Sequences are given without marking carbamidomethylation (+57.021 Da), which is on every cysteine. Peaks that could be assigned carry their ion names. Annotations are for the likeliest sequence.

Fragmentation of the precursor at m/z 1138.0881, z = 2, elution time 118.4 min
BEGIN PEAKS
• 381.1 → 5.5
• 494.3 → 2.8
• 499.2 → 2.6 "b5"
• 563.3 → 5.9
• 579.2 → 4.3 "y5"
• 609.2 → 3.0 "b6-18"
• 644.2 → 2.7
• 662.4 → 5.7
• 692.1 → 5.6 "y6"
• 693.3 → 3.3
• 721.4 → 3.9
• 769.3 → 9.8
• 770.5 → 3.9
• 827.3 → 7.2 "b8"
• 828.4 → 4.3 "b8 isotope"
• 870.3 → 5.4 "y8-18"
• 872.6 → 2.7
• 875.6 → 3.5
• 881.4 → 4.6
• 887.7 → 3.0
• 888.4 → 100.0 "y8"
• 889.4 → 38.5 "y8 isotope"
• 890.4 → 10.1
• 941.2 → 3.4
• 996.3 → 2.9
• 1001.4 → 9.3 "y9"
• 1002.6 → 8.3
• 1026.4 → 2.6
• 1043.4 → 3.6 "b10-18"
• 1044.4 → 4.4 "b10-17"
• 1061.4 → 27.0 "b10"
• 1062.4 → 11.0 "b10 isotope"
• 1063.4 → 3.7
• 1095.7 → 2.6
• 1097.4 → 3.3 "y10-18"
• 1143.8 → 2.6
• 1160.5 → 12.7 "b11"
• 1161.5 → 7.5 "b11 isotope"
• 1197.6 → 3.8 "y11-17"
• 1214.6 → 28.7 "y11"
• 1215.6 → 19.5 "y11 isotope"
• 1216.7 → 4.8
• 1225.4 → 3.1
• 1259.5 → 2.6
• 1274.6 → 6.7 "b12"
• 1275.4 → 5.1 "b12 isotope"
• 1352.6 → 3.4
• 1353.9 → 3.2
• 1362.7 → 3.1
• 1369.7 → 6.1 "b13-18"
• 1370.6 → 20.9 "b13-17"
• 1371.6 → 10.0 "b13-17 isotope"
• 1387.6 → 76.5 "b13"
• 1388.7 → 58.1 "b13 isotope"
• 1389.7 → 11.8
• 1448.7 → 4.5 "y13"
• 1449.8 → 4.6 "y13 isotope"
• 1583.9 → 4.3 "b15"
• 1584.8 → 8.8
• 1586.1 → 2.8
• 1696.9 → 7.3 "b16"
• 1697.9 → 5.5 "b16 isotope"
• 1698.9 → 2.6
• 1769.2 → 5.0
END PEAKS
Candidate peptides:
- DAQAIKEASFVNIPVIALCDT	90%
Molecular formula: C100H163N25O33S | Calculated monoisotopic mass: 2274.1566 Da | Mass error: +2.2 ppm | Cleavages seen: 8 of 20 | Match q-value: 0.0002 | Order taken from the database: D1-I5, K6-A8, S9-F10, P14-V15, A17-T21

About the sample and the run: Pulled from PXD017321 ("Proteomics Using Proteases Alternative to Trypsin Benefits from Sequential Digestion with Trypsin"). The sample analysed here came from Schizosaccharomyces pombe OY26. The sample: strain: oy26; material: whole cell lysate; extract: in-gel digest with AspN. The protease here was Asp-N. Instrument: LTQ Orbitrap Elite (fragmentation by CID). Fragments were measured at unit resolution, so match them within 0.5 m/z.